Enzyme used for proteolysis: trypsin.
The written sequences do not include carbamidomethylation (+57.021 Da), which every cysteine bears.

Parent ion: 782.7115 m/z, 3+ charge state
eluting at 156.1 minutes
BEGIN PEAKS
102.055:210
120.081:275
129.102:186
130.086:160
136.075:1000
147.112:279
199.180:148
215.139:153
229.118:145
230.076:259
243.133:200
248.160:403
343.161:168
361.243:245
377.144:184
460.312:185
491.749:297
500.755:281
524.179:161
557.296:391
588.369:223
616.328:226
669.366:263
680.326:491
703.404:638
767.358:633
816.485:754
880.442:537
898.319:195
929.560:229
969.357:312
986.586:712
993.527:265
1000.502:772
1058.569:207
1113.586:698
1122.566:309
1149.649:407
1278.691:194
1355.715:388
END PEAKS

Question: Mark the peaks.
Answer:
  147.112 y1 +K
  248.160 y2 +T
  361.243 y3 +L
  460.312 y4 +V
  588.369 y5 +Q
  816.485 y7 +ID
  929.560 y8 +L
  986.586 y9 +G
  1149.649 y10 +Y
  1278.691 y11 +E
  230.076 b2 +DN
  377.144 b3 +F
  524.179 b4 +M(ox)
  898.319 b8
  969.357 b9 +A
  129.102 y1-18
  130.086 y1-17
  215.139 LT internal
  229.118 VE internal
  343.161 DQV internal
  102.055 immonium E
  120.081 immonium F
  136.075 immonium Y

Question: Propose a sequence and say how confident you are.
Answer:
  DNFM(ox)SSAEAVEYGLIDQVLTK 99%
Likely also present: ARQEAITTELIEIISGM(ox)ESLK (3+, m/z 783.42): b6 669.366, y6 680.326, y7 767.358, y8 880.442, y9 993.527, b9 1000.502, b10 1113.586, y10 1122.566, b12 1355.715